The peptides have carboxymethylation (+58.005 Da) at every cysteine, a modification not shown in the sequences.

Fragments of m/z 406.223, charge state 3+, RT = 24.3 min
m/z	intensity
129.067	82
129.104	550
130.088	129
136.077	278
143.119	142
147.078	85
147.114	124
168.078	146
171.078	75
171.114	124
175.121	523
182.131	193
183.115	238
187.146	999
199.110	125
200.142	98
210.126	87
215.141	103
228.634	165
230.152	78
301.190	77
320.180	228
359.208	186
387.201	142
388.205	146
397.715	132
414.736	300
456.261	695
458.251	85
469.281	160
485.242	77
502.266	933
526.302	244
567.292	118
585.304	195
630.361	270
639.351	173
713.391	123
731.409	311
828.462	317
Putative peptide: TLSSPTKPTER
Probability: 99%
PTMs: none
Elemental formula: C51H89N15O19
Monoisotopic mass: 1215.6459 Da
Bonds covered: 7 of 10
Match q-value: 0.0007
Measured neutral mass: 1215.647 Da
Fragment annotation: int(PT-CO) 171.114; y1 175.121; a2 187.146; int(PT) 199.110; b2 215.141; int(TK) 230.152; y3-H2O 387.201; y7++ 414.736; y8++ 458.251; y4-NH3 485.242; y4 502.266; y5 630.361; y6-H2O 713.391; y6 731.409; y7 828.462

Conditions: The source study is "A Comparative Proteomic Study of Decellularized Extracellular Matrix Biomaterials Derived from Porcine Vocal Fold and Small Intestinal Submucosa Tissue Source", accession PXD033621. Species: Sus scrofa. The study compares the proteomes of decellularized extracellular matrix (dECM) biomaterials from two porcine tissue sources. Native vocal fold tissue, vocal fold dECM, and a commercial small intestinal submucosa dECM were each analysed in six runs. For digestion, trypsin was used. Run on Orbitrap Fusion.